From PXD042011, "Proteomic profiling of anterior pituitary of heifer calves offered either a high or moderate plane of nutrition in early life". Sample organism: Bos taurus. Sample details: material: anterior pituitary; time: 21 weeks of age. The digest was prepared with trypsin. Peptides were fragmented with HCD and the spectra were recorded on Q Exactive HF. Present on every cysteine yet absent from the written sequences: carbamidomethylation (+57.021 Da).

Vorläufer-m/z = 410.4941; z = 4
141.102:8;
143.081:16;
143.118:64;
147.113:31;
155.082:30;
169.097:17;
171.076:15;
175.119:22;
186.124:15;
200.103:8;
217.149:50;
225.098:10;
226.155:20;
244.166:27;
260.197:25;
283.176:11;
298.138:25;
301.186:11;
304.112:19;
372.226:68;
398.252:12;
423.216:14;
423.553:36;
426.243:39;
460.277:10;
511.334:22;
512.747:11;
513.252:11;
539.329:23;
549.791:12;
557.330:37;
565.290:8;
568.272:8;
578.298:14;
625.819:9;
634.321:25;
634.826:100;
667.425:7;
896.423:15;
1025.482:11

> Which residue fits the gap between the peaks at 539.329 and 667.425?
Gap 128.096: lysine (K), residue mass 128.095.

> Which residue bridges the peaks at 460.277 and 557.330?
Subtraction gives 97.053, which matches the residue mass of proline (P) (97.053).

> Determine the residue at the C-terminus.
Lysine (K)

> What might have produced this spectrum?
RPTAIKTEGKPAEIK, high, 99%

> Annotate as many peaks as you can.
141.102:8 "?";
143.081:16 "?";
143.118:64 "?";
147.113:31 "y1";
155.082:30 "?";
169.097:17 "?";
171.076:15 "?";
175.119:22 "?";
186.124:15 "?";
200.103:8 "?";
217.149:50 "?";
225.098:10 "?";
226.155:20 "?";
244.166:27 "?";
260.197:25 "y2";
283.176:11 "?";
298.138:25 "?";
301.186:11 "?";
304.112:19 "?";
372.226:68 "?";
398.252:12 "a4";
423.216:14 "?";
423.553:36 "?";
426.243:39 "b4";
460.277:10 "y4";
511.334:22 "a5";
512.747:11 "?";
513.252:11 "?";
539.329:23 "b5";
549.791:12 "?";
557.330:37 "y5";
565.290:8 "?";
568.272:8 "?";
578.298:14 "?";
625.819:9 "?";
634.321:25 "?";
634.826:100 "?";
667.425:7 "b6";
896.423:15 "?";
1025.482:11 "?"

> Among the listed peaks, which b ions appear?
b4, b5 and b6.

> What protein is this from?
Microtubule-associated protein 4 (MAP4, P36225), residues 780 to 794.